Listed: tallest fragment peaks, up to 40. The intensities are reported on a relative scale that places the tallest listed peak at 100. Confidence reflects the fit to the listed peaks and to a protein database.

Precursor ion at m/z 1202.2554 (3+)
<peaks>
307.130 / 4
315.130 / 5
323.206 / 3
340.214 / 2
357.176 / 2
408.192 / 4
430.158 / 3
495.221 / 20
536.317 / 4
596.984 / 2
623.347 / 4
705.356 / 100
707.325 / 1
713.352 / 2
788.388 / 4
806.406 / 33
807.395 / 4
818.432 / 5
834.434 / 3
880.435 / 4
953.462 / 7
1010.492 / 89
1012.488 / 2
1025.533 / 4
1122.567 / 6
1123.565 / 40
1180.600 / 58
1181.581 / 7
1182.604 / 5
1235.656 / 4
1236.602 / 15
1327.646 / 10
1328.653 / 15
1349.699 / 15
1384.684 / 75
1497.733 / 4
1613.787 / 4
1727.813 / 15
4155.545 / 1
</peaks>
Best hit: NPPKVSAGAGDEILNEADVDDIGFGIGFTPLSTC[Carbamidomethyl]K
How sure: very likely, 90%
Close rivals: nothing close
Modified residues: carbamidomethylation on C34
Elemental formula: C157H246N40O55S
Error: +1.1 ppm
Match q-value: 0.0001
Protein's organism: Sordaria macrospora
Neutral mass: 3603.744 Da
Order not fixed by the main ion series: N1-V5, A7-I13, N15-V19, D20-I22, P30-L31, T33-K35
Peaks accounted for: 408.192 -> y3 | 495.221 -> y4 | 705.356 -> y6 | 806.406 -> y7 | 953.462 -> y8 | 1010.492 -> y9 | 1123.565 -> y10 | 1180.600 -> y11 | 1327.646 -> y12 | 1384.684 -> y13 | 1727.813 -> y16 | 536.317 -> b5 | 623.347 -> b6 | 1236.602 -> b13 | 1349.699 -> b14 | 788.388 -> y7-H2O | 315.130 -> int(NEA) | 323.206 -> int(PPK) | 357.176 -> int(LNE) | 1328.653 -> y12 isotope

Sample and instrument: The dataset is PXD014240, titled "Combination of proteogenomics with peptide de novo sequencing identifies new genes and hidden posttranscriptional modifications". Origin (species): Sordaria macrospora. The sample: strain: R19027 (wild type); genotype: wild type; genome: PRJNA391581; material: mycelium; time: 7 days; medium: BMM liquid medium; method: trypsin digestion, pH 8. Protease used: trypsin.